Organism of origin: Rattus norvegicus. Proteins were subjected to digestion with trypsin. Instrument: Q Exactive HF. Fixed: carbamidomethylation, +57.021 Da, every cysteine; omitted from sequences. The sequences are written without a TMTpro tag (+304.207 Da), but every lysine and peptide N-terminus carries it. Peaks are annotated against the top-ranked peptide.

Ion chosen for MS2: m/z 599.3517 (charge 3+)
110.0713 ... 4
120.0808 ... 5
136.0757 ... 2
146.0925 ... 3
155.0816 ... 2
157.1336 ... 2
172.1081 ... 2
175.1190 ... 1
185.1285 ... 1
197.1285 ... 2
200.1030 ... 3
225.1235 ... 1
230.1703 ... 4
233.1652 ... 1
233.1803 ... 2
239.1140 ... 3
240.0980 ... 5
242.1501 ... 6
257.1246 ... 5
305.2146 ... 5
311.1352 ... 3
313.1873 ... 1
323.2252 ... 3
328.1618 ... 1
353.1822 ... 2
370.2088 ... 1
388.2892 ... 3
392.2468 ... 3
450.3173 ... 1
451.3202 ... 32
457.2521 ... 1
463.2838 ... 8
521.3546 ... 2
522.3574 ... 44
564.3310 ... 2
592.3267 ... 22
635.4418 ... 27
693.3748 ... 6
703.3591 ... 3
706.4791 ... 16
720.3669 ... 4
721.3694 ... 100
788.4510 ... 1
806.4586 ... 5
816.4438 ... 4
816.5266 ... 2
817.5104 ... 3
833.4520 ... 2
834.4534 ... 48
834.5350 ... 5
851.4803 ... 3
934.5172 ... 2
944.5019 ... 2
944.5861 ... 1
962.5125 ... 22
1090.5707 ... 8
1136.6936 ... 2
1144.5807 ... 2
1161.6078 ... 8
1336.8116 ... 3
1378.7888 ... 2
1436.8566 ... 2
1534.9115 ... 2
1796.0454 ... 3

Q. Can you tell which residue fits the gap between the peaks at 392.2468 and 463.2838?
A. Observed 71.0370, residue mass 71.0371, matched to alanine (A).

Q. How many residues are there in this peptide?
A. 11 amino acid residues.

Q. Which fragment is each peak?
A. 157.1336 internal AL-CO, 172.1081 internal QA-CO, 185.1285 internal AL, 200.1030 internal QA, 242.1501 internal LQ, 257.1246 internal QQ, 305.2146 tag ion, 313.1873 internal QAL, 328.1618 internal QQA, 370.2088 internal LQQ, 392.2468 b1, 451.3202 y1, 463.2838 b2, 522.3574 y2, 564.3310 a3, 592.3267 b3, 635.4418 y3, 693.3748 a4, 703.3591 b4-H2O, 706.4791 y4, 721.3694 b4, 806.4586 a5, 816.4438 b5-H2O, 817.5104 y5-NH3, 834.4534 b5, 834.5350 y5, 934.5172 a6, 944.5019 b6-H2O, 962.5125 b6, 1090.5707 b7, 1144.5807 b8-NH3, 1161.6078 b8, 1796.0454 parent

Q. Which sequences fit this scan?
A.
1. SAEELQQALAK - 0.99